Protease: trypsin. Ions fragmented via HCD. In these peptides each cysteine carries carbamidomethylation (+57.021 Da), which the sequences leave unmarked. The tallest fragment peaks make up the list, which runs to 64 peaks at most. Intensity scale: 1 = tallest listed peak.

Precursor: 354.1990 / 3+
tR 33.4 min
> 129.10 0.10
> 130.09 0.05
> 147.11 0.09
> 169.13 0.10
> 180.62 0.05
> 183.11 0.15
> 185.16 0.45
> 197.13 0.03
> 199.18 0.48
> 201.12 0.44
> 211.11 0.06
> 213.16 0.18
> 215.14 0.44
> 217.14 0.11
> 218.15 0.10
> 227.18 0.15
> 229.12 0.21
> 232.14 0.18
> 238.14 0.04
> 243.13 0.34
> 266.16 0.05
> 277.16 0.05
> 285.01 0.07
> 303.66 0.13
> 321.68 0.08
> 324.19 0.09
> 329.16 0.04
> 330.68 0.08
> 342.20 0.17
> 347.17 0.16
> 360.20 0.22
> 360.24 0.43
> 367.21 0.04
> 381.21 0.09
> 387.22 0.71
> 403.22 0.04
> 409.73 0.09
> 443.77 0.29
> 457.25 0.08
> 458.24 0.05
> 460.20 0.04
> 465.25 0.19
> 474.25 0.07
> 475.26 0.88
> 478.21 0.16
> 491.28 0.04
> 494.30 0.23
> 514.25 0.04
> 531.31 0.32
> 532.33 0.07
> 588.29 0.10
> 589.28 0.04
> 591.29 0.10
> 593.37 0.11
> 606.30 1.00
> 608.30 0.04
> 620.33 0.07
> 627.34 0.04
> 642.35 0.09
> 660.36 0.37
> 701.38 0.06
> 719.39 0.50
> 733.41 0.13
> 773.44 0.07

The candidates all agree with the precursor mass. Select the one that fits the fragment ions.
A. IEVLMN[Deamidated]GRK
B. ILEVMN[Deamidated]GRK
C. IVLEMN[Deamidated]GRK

A. Matched b and y ions stand at 13 for A, 9 for B and 9 for C.

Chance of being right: 99%
Annotation:
y(1): 147.11
y(3): 360.24
y(3) 2+: 180.62
y(4): 475.26
y(4) 2+: 238.14
y(5): 606.30
y(5) 2+: 303.66
y(6): 719.39
y(6) 2+: 360.20
y(7) 2+: 409.73
y(8) 2+: 474.25
b(2): 243.13
b(3): 342.20
y(1)-H2O: 129.10
y(1)-NH3: 130.09
y(4)-H2O: 457.25
y(4)-NH3: 458.24
y(5)-NH3: 589.28
y(8)-H2O 2+: 465.25
b(3)-H2O: 324.19
a(2): 215.14
int. VL-CO: 185.16
int. EV-CO: 201.12
int. EV-H2O: 211.11
int. VL: 213.16
int. EV: 229.12
int. N[Deamidated]GR: 329.16
int. MN[Deamidated]GR: 460.20